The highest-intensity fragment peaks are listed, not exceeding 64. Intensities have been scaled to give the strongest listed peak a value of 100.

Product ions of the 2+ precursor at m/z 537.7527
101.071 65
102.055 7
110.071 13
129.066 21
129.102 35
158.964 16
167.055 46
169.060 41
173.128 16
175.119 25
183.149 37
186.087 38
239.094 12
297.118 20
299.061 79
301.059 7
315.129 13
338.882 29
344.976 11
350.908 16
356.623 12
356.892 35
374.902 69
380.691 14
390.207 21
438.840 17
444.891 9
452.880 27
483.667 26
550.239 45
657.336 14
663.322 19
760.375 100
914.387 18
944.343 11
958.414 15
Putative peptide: EGQPIC[Carbamidomethyl]SQR (0.99)
Molecular formula: C42H71N15O16S | Theoretical neutral mass: 1073.4924 Da | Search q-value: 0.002 | Source protein: Integrin beta-3 (Itgb3, Q8R2H2) | Residues: 515-523 | Species: Rattus norvegicus | Precursor neutral mass: 1073.491 Da
Assigned peaks: imm Q at 101.071, a1+ at 102.055, b2-H2O+ at 169.060, y1+ at 175.119, b3-H2O+ at 297.118, b3+ at 315.129, y6++ at 380.691, y3+ at 390.207, y4+ at 550.239, y5+ at 663.322, y6+ at 760.375

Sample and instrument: organism=Rattus norvegicus. Protease used: trypsin.